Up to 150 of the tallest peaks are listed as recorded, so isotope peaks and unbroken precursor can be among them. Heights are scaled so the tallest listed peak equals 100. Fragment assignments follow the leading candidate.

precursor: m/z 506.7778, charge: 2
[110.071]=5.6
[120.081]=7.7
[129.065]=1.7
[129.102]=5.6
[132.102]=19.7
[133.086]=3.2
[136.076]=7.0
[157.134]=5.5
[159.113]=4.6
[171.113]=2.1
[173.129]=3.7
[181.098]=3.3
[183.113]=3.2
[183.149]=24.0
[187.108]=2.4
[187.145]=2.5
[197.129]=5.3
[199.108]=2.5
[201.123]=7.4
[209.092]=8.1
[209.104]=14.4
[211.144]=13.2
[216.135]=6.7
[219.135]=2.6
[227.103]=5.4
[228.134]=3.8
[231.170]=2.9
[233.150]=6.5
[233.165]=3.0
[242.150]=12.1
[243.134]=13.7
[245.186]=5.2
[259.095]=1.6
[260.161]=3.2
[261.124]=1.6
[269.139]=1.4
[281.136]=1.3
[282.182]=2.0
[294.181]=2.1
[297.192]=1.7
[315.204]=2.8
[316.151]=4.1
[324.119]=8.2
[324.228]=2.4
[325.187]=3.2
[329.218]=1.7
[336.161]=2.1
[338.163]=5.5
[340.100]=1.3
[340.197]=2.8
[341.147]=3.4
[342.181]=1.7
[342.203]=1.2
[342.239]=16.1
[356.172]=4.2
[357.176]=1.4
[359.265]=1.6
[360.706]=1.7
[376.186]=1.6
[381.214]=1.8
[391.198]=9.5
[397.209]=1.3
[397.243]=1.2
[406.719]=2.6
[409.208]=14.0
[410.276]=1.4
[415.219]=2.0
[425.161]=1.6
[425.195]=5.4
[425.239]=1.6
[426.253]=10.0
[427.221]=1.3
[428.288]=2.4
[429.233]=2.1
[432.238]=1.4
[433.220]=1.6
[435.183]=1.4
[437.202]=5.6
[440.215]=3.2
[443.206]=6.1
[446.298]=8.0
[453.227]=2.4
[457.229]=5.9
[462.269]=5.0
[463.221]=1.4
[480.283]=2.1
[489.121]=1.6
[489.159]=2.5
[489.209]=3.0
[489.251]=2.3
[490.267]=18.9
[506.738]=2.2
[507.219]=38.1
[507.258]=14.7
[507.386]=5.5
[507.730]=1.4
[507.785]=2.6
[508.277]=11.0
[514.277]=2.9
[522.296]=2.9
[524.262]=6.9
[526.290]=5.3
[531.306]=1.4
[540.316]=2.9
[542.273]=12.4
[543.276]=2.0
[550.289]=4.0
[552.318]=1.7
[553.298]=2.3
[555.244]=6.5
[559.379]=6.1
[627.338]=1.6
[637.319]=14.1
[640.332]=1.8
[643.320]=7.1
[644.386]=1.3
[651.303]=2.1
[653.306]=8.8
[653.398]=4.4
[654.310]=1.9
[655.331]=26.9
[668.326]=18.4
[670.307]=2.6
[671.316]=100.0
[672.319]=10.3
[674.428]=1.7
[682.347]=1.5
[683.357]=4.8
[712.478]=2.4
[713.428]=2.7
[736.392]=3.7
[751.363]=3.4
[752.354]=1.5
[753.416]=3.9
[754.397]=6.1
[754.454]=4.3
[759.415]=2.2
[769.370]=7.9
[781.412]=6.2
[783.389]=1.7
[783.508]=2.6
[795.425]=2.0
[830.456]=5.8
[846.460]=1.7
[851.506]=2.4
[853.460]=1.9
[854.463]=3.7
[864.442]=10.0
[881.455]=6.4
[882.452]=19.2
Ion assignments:
| m/z | ion |
|---|---|
| 110.07 | Imm-H |
| 120.08 | Imm-F |
| 132.10 | y1 |
| 209.10 | b2 |
| 245.19 | y2 |
| 316.15 | int SVE |
| 324.23 | y3-H2O |
| 336.16 | b6(2+) |
| 338.16 | b3-H2O |
| 342.24 | y3 |
| 356.17 | b3 |
| 357.18 | b3 isotope |
| 425.20 | b4-H2O |
| 443.21 | b4 |
| 463.22 | int FSVE |
| 514.28 | a5 |
| 524.26 | b5-H2O |
| 542.27 | b5 |
| 543.28 | b5 isotope |
| 643.32 | a6 |
| 653.31 | b6-H2O |
| 654.31 | b6-H2O isotope |
| 671.32 | b6 |
| 672.32 | b6 isotope |
| 853.46 | a8 |
| 881.46 | b8 |
What it could be: {"HAFSVEPLL": "99%"}
PTMs: none
Calculated mass: 1011.5389 Da
Protein match: Procollagen galactosyltransferase 1 (COLGALT1, Q8NBJ5)
Residues whose order the peaks leave open: H1-A2

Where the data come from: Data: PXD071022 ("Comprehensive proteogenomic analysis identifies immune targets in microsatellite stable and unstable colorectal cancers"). The sample originates from Homo sapiens. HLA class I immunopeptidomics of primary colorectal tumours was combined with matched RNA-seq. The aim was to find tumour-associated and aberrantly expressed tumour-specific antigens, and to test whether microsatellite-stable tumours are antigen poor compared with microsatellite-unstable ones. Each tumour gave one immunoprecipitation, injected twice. Conditions of this sample: material: primary tumor tissue (rectum); clinical group: rectum adenocarcinoma; extract: HLA class I peptides (W6/32 immunoprecipitation). Enzyme: none (no digestion step). MS used: Orbitrap Ascend.